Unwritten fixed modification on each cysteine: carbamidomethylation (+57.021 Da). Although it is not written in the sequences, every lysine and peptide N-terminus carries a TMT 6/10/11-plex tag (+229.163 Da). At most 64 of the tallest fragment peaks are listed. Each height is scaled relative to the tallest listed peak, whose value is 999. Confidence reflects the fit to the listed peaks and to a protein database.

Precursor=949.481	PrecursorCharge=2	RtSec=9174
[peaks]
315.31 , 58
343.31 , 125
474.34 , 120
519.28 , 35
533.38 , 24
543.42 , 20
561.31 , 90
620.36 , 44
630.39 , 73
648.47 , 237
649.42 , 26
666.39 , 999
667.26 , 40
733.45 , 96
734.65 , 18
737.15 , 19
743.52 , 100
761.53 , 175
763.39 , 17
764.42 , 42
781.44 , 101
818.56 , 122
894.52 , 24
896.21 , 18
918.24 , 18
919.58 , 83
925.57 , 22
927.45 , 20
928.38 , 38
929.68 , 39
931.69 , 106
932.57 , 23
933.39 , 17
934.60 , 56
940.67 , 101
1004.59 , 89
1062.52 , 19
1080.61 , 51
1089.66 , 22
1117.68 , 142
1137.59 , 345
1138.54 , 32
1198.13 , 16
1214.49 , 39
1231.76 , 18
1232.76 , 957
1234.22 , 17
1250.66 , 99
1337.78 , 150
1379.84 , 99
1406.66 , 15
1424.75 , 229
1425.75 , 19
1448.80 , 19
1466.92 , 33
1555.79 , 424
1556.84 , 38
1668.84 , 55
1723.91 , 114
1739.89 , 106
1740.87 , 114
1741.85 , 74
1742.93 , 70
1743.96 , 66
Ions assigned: 315.31 = a1, 343.31 = b1, 474.34 = b2, 519.28 = y4, 533.38 = a3, 543.42 = b3-H2O, 561.31 = b3, 620.36 = a4, 630.39 = b4-H2O, 648.47 = b4, 666.39 = y5, 667.26 = y5 13C, 733.45 = a5, 743.52 = b5-H2O, 761.53 = b5, 763.39 = y6-H2O, 764.42 = y6-NH3, 781.44 = y6, 818.56 = b6, 894.52 = y7, 919.58 = a7, 929.68 = b7-H2O, 934.60 = y8-NH3, 940.67 = precursor-H2O²⁺, 1004.59 = b8, 1062.52 = y9-H2O, 1080.61 = y9, 1089.66 = a9, 1117.68 = b9, 1137.59 = y10, 1138.54 = y10 13C, 1232.76 = b10, 1250.66 = y11, 1337.78 = y12, 1379.84 = b11, 1424.75 = y13, 1425.75 = y13 13C, 1448.80 = b12-H2O, 1466.92 = b12, 1555.79 = y14, 1556.84 = y14 13C, 1723.91 = b14
Sequences that fit:
- IMSSIGEGIDFSQER	99%
Elemental formula: C78[13C]4H133N20[15N]O28S | Calculated mass: 1896.9454 Da | Matched intensity: 86% | Bond coverage: 12 of 14 | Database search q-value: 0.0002 | From protein: Ankyrin repeat and SAM domain-containing protein 1A (ANKS1A, Q92625) | Position in protein: 674-688 | Organism: Homo sapiens

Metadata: Source organism: Homo sapiens. Recorded for this sample: run type: fraction series; strain: Jurkat; material: cells; health: T-cell acute lymphoblastic leukemia cell line; time: 4 hours; tmt channels: vehicle (DMSO) x3, ALV1 1 µM, ALV2 1 µM; fraction: 20. Enzymatic digestion was performed using trypsin. Data were collected with CID fragmentation on Orbitrap Fusion Lumos. The fragment scans are low resolution (about ±0.5 m/z).